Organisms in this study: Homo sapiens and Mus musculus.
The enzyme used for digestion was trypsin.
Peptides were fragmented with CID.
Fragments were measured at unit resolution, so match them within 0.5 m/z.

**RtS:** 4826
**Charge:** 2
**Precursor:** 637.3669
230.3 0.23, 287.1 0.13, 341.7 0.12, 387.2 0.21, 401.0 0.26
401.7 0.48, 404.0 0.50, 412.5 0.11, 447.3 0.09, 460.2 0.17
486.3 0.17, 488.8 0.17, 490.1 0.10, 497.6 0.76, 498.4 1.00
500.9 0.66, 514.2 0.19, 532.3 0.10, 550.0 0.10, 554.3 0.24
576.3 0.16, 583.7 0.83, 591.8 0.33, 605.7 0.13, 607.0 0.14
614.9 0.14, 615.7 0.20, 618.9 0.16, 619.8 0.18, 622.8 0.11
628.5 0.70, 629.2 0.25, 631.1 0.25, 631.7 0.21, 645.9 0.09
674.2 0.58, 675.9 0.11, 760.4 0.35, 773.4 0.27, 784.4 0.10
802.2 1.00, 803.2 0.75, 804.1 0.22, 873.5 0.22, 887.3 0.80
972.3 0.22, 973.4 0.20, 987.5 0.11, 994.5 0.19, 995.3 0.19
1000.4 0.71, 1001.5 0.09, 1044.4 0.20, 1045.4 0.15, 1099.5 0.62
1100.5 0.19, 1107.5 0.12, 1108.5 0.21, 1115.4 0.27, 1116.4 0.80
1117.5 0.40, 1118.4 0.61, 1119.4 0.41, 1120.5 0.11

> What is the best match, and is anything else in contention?
1. [TMT6plex]-GNLC[Carbamidomethyl]VNLVR (prob. 0.99)

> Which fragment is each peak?
387.2 y3; 500.9 y4; 760.4 y6; 873.5 y7; 987.5 y8; 287.1 b1; 401.0 b2; 514.2 b3; 674.2 b4; 773.4 b5; 887.3 b6; 1000.4 b7; 1099.5 b8; 486.3 a3; 628.5 parent-H2O++; 1001.5 b7 isotope; 1100.5 b8 isotope

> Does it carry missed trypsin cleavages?
No missed sites.